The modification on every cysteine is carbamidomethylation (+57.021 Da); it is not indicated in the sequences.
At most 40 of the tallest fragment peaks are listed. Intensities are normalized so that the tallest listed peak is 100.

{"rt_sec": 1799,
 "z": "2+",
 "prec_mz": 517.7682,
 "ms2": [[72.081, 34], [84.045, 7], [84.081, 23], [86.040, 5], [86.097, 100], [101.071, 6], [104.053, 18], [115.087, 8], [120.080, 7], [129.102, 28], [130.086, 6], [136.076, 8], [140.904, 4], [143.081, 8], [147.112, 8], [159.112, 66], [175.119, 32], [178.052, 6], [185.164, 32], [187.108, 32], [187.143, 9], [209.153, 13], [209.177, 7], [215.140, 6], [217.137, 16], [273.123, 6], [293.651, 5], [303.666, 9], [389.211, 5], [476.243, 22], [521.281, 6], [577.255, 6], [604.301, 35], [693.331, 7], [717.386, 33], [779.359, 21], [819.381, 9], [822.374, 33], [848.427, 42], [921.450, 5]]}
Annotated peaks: 175.119: y1+; 389.211: y3+; 476.243: y4+; 604.301: y5+; 717.386: y6+; 848.427: y7+; 187.108: b2+; 273.123: y2-NH3+; 293.651: y5-H2O++; 159.112: a2+; 72.081: V immonium; 84.045: Q-NH3 immonium; 86.097: L/I immonium; 101.071: Q immonium; 104.053: M immonium
Likeliest peptide: SVMLQSVDR
Reliability: confident, 99%
Other possibilities: none
Elemental formula: C42H75N13O15S
Theoretical neutral mass: 1033.5226 Da
Precursor error: -0.8 ppm
Matched intensity: 61%
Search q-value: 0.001
Observed mass: 1033.522 Da
Order not shown by the fragments: S1-V2, V7-D8

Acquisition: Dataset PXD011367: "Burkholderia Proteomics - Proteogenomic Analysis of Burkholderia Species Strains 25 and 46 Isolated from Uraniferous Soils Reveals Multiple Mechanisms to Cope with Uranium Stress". The sample originates from Burkholderia sp. H5.7(2011). Two Burkholderia strains isolated from uranium-contaminated soil were grown in microcosms with or without uranyl nitrate to study how they cope with uranium stress. Cell proteomes from treated and untreated cultures at day 1, the time of maximum uranium depletion, were compared by label-free shotgun proteomics alongside genome sequencing. Sample conditions: strain: SRS-46; genome: SAMN08567954; material: cells; treatment: uranyl nitrate; dose: 1000 µM uranium; time: 1 day; medium: 4 M medium with 0.04% yeast extract. The digestion used trypsin. Recorded on Q Exactive.